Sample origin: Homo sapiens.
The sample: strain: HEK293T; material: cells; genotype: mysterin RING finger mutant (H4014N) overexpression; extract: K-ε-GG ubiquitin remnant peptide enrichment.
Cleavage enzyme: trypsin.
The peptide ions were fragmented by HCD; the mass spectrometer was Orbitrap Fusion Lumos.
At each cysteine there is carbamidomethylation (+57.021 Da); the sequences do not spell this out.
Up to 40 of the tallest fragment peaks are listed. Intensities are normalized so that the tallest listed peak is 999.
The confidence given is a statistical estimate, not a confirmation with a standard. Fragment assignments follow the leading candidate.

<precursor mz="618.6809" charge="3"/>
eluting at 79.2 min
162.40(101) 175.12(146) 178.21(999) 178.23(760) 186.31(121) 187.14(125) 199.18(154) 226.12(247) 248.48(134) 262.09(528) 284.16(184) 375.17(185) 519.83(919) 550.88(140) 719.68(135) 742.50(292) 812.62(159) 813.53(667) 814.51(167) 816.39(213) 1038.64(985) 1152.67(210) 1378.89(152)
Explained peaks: y1 (175.12); y5 (742.50); y6 (813.53); y8 (1038.64); y8++ (519.83); y9 (1152.67); b2 (262.09); b3 (375.17); b7 (816.39); int(PQ) (226.12)
Call: TCILDVNPQALK[GG]VLR (confidence 99%)
Chemical formula: C80H140N24O24S | Error: +0.8 ppm | Intensity explained: 57% | Bond coverage: 7 of 14 | Order not shown by the fragments: T1-C2, L4-V6, P8-Q9, L11-L14